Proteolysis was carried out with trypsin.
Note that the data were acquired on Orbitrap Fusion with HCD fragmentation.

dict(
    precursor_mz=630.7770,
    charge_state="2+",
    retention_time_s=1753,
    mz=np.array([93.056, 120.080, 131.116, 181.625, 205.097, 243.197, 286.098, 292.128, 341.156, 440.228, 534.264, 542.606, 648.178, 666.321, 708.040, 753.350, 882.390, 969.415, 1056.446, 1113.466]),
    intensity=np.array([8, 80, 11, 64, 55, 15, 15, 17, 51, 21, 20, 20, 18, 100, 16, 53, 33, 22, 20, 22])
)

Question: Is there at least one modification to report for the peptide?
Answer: None.

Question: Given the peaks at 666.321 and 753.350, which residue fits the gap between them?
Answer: The gap is 87.029, which matches serine (S), residue mass 87.032.

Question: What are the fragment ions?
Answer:
ion	m/z
y3 +HAN	341.16
y4 +V	440.23
y6 +PE	666.32
y7 +S	753.35
y8 +E	882.39
y9 +S	969.42
y10 +S	1056.45
y11 +G	1113.47
b2 +FG	205.10
b3 +S	292.13
int. PEVHA	534.26
imm(F)	120.08

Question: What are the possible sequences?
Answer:
- FGSSESPEVHAN (0.99)

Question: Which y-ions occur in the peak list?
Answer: y3, y4, y6, y7, y8, y9, y10 and y11.

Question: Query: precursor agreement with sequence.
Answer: The error is -1.9 ppm, given a calculated m/z of 630.7782.

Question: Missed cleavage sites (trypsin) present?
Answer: No.

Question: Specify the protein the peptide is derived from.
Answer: SIT4 phosphatase-associated family protein (At1g30470, F4I6B2), residues 201 to 212; the same sequence is also encoded elsewhere (other genes: 1).